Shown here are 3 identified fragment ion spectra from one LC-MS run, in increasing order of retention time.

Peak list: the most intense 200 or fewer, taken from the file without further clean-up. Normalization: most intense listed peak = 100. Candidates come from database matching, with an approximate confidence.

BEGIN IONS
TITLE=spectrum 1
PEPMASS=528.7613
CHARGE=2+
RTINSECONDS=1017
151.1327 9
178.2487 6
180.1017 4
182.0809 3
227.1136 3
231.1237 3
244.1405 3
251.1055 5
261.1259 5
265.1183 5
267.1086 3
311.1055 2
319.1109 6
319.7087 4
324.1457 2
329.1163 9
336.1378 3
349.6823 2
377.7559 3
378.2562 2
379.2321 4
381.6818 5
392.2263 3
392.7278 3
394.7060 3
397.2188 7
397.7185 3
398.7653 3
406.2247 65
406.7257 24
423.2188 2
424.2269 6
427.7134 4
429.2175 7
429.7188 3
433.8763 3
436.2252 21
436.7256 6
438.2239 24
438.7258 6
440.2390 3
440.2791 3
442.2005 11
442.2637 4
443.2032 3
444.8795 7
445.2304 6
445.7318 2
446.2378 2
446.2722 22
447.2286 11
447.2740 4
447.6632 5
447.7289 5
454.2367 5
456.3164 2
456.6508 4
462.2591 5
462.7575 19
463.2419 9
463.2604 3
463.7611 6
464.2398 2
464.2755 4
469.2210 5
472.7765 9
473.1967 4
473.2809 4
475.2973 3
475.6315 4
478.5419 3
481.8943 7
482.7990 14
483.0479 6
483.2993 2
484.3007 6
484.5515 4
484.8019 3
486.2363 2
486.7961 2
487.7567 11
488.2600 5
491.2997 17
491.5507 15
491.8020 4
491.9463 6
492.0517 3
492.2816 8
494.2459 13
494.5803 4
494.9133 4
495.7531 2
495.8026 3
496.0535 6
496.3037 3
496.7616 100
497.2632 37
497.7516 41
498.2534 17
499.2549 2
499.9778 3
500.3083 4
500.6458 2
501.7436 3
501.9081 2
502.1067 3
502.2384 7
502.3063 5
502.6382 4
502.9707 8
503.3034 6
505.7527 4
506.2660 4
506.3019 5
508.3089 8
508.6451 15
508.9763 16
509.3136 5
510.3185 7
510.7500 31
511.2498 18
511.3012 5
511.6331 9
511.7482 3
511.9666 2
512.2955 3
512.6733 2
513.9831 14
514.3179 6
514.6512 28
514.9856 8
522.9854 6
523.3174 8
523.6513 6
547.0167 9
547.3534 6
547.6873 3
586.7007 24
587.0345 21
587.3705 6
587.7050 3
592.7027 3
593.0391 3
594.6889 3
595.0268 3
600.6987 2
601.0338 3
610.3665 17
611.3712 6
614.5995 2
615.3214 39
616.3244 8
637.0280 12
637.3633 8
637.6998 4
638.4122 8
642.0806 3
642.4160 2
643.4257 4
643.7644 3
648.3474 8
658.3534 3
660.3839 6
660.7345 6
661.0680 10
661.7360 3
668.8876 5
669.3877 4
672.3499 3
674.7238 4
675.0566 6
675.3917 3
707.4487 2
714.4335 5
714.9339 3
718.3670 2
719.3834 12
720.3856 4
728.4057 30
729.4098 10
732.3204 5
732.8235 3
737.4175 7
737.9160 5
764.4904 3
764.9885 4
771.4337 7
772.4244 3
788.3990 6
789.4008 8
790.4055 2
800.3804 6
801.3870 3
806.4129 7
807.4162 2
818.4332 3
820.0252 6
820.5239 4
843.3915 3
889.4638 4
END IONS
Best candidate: GRKGTDIM(ox)Y
Estimated confidence: high, 90%
Ion assignments: 182.0809 y1, 329.1163 y2, 442.2005 y3, 843.3915 y7, 615.3214 b6, 728.4057 b7, 438.2239 b8++, 265.1183 y2-CH4SO, 311.1055 y2-H2O, 429.2175 b8-H2O++, 496.7616 precursor-CH4SO++, 429.7188 b8-H2O++ M+1, 438.7258 b8++ M+1, 443.2032 y3 M+1, 497.2632 precursor-CH4SO++ M+1, 616.3244 b6 M+1, 729.4098 b7 M+1

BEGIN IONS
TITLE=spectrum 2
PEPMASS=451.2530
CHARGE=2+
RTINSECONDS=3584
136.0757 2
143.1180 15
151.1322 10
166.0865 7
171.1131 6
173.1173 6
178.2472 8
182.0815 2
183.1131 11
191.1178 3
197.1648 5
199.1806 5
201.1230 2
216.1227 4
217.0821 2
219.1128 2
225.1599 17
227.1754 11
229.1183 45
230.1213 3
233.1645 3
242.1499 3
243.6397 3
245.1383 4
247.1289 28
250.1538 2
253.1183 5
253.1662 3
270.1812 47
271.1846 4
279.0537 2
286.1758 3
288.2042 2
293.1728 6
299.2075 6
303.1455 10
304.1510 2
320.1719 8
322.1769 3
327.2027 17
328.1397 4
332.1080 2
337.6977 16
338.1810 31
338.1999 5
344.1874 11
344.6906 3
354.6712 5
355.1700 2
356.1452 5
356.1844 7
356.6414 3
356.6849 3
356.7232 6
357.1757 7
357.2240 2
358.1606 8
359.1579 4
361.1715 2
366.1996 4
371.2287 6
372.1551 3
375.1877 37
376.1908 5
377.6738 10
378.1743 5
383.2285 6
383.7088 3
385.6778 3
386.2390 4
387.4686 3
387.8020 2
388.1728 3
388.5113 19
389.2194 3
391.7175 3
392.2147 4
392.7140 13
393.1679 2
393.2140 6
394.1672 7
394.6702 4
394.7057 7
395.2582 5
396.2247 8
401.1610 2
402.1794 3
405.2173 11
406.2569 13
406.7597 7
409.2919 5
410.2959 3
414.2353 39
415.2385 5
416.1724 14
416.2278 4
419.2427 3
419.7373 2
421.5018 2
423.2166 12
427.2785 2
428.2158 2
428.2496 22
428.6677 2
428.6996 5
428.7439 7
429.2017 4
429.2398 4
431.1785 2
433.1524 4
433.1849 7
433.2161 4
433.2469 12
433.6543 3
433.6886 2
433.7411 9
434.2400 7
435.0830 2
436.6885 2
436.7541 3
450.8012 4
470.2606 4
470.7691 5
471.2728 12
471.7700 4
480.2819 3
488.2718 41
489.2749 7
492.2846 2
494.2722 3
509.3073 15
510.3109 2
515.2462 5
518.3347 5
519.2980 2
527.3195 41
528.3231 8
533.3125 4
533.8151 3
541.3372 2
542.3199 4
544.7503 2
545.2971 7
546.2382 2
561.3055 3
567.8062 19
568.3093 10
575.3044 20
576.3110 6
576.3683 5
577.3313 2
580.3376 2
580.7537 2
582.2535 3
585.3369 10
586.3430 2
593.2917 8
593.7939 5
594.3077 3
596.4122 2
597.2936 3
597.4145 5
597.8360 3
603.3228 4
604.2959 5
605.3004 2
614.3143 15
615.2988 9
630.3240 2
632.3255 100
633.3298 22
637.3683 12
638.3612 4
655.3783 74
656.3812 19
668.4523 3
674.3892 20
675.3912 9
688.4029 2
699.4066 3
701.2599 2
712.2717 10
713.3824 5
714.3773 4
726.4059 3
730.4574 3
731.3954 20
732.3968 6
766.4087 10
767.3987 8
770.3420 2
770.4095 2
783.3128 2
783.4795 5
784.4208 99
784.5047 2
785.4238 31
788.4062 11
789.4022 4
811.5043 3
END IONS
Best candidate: GLVGSLQEV
Estimated confidence: very high, 99%
Ion assignments: 247.1289 y2, 375.1877 y3, 488.2718 y4, 575.3044 y5, 632.3255 y6, 731.3954 y7, 171.1131 b2, 270.1812 b3, 327.2027 b4, 414.2353 b5, 527.3195 b6, 655.3783 b7, 784.4208 b8, 229.1183 y2-H2O, 357.1757 y3-H2O, 358.1606 y3-NH3, 470.2606 y4-H2O, 614.3143 y6-H2O, 615.2988 y6-NH3, 713.3824 y7-H2O, 396.2247 b5-H2O, 509.3073 b6-H2O, 637.3683 b7-H2O, 766.4087 b8-H2O, 767.3987 b8-NH3, 143.1180 a2, 299.2075 a4, 386.2390 a5, 183.1131 int(SL-H2O), 201.1230 int(SL), 242.1499 int(LQ), 230.1213 y2-H2O M+1, 271.1846 b3 M+1, 376.1908 y3 M+1, 415.2385 b5 M+1, 489.2749 y4 M+1, 510.3109 b6-H2O M+1, 528.3231 b6 M+1, 576.3110 y5 M+1, 633.3298 y6 M+1, 656.3812 b7 M+1, 732.3968 y7 M+1, 785.4238 b8 M+1

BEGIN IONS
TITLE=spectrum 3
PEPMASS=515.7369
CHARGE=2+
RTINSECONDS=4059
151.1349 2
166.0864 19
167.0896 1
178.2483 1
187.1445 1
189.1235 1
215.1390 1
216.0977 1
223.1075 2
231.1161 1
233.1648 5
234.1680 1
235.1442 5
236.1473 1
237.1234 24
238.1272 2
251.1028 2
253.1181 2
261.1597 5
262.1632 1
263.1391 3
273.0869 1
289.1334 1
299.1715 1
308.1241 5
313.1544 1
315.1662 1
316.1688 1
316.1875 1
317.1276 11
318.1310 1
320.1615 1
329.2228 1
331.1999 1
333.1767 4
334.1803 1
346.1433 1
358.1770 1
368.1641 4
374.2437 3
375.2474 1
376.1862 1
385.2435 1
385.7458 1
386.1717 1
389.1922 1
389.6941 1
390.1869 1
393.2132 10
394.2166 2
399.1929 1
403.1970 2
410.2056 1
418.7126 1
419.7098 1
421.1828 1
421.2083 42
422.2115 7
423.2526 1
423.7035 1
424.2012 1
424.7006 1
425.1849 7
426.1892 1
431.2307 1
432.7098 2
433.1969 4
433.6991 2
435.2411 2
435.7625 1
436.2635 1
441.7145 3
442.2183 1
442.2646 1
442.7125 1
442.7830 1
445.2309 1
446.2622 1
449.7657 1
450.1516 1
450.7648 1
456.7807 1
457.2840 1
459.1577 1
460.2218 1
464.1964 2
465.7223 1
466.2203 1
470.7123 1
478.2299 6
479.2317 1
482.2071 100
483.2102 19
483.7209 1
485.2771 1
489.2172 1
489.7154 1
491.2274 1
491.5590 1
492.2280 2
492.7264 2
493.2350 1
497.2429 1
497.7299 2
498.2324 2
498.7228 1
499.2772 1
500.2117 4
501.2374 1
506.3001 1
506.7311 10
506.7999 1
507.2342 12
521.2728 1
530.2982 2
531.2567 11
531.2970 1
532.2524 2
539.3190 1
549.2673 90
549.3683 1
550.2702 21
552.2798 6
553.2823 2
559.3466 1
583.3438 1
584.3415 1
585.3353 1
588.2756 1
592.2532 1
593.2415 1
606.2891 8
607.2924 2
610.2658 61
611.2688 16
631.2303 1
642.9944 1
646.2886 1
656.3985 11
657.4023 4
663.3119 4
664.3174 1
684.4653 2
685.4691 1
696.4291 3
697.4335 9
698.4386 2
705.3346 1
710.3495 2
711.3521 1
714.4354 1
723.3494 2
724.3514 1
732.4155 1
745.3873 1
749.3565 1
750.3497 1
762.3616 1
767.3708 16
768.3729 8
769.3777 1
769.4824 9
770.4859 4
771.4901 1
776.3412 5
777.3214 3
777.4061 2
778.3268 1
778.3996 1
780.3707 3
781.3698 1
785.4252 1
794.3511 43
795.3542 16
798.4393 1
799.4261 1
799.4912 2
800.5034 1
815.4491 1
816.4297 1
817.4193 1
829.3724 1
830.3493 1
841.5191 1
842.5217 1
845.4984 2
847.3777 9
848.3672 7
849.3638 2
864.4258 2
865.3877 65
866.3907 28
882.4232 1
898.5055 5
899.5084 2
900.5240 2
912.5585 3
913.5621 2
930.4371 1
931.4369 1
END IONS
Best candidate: SYGLQGGMAF
Estimated confidence: very high, 99%
Ion assignments: 166.0864 y1, 237.1234 y2, 368.1641 y3, 425.1849 y4, 482.2071 y5, 610.2658 y6, 723.3494 y7, 780.3707 y8, 251.1028 b2, 308.1241 b3, 421.2083 b4, 549.2673 b5, 606.2891 b6, 663.3119 b7, 794.3511 b8, 865.3877 b9, 593.2415 y6-NH3, 403.1970 b4-H2O, 531.2567 b5-H2O, 588.2756 b6-H2O, 646.2886 b7-NH3, 776.3412 b8-H2O, 777.3214 b8-NH3, 847.3777 b9-H2O, 848.3672 b9-NH3, 223.1075 a2, 393.2132 a4, 521.2728 a5, 506.7311 precursor-H2O++, 299.1715 int(GLQ), 317.1276 int(GGMA), 167.0896 y1 M+1, 238.1272 y2 M+1, 318.1310 int(GGMA) M+1, 394.2166 a4 M+1, 422.2115 b4 M+1, 426.1892 y4 M+1, 483.2102 y5 M+1, 507.2342 precursor-H2O++ M+1, 550.2702 b5 M+1, 607.2924 b6 M+1, 611.2688 y6 M+1, 664.3174 b7 M+1, 724.3514 y7 M+1, 778.3268 b8-NH3 M+1, 781.3698 y8 M+1, 795.3542 b8 M+1, 849.3638 b9-NH3 M+1, 866.3907 b9 M+1

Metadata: The analysed material came from Homo sapiens. Experimental condition: material: CD34-enriched hematopoietic progenitor cells from mobilized blood; clinical group: benign (no hematological malignancy); extract: HLA class I peptides (W6/32 immunoaffinity); method: nano-LC-MS/MS, Orbitrap Fusion Lumos, CID, positive. No protease was used to prepare these peptides. For these spectra the fragmentation method was CID.